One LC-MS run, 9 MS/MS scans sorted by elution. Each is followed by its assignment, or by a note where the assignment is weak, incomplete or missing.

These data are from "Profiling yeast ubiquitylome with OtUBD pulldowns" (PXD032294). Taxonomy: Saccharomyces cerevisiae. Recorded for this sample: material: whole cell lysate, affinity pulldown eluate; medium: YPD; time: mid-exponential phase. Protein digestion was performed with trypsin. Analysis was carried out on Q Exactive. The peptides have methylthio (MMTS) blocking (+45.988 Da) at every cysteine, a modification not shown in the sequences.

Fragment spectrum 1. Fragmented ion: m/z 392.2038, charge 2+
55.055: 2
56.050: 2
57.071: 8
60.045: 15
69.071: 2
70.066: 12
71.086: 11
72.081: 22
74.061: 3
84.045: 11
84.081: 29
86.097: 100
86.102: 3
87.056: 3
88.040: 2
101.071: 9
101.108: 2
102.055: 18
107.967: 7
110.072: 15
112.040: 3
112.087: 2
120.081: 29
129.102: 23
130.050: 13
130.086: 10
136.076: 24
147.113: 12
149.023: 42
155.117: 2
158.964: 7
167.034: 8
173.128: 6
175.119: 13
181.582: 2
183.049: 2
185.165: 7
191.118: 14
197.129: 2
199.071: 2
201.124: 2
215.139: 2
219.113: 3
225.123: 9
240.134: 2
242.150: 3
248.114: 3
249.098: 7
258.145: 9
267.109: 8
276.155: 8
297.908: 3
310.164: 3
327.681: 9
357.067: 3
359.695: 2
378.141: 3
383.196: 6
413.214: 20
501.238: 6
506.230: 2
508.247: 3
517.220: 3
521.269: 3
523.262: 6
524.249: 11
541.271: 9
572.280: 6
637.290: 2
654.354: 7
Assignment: unidentified

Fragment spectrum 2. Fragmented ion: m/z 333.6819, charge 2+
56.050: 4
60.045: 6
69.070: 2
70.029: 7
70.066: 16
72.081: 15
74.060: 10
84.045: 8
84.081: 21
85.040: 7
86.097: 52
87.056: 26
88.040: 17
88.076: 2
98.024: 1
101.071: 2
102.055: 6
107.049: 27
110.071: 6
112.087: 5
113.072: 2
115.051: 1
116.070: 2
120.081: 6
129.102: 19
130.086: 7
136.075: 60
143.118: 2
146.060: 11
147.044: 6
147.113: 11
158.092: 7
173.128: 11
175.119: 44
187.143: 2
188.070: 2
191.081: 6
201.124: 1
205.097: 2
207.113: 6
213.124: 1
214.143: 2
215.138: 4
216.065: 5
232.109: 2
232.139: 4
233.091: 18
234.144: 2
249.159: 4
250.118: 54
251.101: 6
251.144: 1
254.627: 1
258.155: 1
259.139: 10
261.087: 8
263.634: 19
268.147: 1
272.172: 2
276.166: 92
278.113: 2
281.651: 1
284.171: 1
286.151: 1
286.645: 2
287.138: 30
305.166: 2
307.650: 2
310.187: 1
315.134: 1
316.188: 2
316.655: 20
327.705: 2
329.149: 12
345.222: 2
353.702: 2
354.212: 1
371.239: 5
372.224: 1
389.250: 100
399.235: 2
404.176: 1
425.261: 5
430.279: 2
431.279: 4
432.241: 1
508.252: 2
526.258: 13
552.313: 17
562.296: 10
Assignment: unassigned

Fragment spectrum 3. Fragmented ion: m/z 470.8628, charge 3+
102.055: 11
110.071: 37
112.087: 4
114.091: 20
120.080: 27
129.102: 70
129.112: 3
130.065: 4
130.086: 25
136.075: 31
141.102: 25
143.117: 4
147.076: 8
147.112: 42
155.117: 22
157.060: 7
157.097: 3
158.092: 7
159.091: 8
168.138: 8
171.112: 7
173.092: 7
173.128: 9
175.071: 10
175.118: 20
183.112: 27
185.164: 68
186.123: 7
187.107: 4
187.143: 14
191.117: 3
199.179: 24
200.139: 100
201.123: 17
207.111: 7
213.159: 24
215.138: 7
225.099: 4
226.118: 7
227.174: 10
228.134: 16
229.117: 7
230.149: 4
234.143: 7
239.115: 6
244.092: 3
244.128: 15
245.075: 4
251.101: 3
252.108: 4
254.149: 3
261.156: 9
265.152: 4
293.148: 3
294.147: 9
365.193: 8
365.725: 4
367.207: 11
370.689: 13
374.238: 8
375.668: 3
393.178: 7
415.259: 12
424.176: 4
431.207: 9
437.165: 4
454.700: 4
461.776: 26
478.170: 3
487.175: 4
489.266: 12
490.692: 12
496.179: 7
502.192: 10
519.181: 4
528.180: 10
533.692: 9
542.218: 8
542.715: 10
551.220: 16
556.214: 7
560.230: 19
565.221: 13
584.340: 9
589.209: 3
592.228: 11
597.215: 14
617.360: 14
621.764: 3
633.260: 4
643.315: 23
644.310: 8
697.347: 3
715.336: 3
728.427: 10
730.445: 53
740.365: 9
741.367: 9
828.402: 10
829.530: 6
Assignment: not identified

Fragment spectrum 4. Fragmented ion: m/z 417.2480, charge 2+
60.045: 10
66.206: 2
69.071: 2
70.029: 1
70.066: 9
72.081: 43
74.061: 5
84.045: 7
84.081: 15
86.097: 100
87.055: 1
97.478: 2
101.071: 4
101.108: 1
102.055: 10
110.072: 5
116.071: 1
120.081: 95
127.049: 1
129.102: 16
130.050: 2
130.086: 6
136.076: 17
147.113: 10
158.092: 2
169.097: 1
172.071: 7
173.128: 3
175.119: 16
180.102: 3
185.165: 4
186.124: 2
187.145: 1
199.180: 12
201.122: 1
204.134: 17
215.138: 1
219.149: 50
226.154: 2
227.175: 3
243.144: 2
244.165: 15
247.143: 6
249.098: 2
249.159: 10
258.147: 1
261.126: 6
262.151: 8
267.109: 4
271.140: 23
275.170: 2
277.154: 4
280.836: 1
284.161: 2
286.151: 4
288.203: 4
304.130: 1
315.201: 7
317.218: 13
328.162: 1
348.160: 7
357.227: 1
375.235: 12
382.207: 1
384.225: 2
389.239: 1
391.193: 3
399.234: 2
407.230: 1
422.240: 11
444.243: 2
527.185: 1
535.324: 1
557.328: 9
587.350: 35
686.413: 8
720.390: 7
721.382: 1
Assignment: FVGNVIGK [leaning]
Peak labels:
imm V	72.081
imm K-NH3	84.081
imm L/I	86.097
imm N	87.055
imm K	101.108
imm F	120.081
y1-H2O	129.102
y1-NH3	130.086
y1	147.113
internal GN	172.071
y2-H2O	186.124
y2	204.134
a2	219.149
b2	247.143
internal VGN	271.140
b3-H2O	286.151
y3	317.218
internal GNVI	384.225
y6	587.350
y7	686.413

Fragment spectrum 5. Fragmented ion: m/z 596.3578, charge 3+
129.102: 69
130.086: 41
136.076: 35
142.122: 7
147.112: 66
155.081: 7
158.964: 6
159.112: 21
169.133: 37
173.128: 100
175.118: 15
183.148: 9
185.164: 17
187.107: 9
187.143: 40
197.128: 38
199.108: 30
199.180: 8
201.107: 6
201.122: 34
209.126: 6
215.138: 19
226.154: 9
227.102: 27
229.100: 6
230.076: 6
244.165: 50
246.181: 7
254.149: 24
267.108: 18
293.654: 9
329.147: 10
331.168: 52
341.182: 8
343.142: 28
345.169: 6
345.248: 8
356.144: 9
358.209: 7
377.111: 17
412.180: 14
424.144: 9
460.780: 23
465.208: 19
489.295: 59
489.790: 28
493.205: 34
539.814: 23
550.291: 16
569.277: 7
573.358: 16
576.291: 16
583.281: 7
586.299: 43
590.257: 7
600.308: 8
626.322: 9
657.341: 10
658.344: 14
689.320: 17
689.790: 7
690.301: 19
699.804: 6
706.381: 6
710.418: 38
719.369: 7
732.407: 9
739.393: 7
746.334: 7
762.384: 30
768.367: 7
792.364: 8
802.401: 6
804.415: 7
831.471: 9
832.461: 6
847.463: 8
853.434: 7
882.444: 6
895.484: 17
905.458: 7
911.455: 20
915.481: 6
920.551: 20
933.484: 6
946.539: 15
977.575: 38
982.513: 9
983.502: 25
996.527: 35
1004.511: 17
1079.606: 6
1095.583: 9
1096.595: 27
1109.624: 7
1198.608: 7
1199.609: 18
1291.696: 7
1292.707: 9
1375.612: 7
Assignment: no confident match

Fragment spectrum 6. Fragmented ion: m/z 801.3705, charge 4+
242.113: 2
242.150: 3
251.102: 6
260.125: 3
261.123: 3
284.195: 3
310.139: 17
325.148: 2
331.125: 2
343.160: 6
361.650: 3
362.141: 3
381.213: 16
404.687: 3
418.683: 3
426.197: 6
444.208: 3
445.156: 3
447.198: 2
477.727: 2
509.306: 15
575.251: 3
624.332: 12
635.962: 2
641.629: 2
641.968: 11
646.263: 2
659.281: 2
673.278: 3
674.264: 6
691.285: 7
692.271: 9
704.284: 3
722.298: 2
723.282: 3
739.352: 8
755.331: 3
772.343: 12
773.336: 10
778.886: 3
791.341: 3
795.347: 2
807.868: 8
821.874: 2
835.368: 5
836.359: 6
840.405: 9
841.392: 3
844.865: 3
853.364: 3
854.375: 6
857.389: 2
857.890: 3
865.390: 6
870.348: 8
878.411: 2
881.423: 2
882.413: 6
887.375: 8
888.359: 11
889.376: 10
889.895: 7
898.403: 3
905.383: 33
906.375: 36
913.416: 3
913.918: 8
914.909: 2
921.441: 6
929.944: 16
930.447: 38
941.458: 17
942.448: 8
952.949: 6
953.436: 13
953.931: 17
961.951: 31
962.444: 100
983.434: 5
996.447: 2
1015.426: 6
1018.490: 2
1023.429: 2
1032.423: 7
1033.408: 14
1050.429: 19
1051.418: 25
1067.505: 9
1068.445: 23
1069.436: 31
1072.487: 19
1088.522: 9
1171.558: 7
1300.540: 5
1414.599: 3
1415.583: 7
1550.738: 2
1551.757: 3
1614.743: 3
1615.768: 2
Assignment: unknown

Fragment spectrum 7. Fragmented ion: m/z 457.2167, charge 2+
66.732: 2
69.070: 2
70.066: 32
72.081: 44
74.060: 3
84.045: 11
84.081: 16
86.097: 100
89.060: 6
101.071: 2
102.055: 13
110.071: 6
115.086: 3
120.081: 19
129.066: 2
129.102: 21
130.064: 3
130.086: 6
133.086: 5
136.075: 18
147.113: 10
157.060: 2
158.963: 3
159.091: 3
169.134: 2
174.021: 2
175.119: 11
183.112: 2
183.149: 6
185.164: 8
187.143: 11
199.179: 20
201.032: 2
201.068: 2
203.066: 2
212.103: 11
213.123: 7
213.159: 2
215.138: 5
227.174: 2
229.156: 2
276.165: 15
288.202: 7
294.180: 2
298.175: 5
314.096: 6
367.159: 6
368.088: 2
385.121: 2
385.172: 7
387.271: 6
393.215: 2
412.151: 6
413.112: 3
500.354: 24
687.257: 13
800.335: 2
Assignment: IICFDTR [doubtful]
Peak labels:
imm T	74.060
imm L/I	86.097
imm F	120.081
y1	175.119
a2	199.179
b2	227.174
y2	276.165
y5	687.257
y6	800.335

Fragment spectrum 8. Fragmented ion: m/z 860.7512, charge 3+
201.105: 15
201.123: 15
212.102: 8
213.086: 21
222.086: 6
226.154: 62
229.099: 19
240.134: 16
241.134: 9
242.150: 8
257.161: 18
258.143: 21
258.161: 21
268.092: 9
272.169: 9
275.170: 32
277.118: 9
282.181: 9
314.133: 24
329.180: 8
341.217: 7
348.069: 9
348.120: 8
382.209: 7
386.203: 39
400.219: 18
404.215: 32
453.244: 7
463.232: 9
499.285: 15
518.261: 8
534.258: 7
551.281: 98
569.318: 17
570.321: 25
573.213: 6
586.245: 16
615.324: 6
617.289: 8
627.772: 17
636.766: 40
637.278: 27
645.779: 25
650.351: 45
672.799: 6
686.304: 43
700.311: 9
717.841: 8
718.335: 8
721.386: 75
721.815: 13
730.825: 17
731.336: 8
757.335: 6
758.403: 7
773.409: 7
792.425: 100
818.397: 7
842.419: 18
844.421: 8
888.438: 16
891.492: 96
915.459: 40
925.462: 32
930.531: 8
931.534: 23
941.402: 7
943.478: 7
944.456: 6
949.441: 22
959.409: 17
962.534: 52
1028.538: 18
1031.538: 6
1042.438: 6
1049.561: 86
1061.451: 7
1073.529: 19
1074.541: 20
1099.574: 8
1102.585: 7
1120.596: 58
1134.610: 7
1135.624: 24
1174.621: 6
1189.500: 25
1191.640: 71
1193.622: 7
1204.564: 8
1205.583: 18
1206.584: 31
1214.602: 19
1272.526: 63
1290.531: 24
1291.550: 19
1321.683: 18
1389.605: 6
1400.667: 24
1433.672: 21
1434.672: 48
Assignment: no reliable match

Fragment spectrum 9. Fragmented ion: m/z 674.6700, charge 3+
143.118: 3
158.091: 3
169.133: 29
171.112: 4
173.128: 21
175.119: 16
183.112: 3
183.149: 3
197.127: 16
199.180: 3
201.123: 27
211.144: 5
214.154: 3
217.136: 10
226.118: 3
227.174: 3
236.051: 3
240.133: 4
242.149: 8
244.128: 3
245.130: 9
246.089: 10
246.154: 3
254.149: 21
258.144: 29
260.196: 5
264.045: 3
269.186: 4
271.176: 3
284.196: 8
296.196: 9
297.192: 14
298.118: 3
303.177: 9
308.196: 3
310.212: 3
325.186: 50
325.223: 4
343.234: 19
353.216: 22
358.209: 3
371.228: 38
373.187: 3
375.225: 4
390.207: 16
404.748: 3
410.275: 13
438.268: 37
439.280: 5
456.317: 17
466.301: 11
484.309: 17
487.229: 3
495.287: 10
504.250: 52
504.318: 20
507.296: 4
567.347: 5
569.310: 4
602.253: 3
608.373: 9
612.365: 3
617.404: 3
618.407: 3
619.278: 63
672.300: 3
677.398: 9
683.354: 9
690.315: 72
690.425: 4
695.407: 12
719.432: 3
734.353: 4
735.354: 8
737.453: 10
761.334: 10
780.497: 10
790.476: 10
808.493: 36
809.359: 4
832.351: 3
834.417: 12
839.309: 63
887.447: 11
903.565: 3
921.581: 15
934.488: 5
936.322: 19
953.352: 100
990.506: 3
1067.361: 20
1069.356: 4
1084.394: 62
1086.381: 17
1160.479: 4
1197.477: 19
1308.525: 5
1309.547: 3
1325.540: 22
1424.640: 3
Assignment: unassigned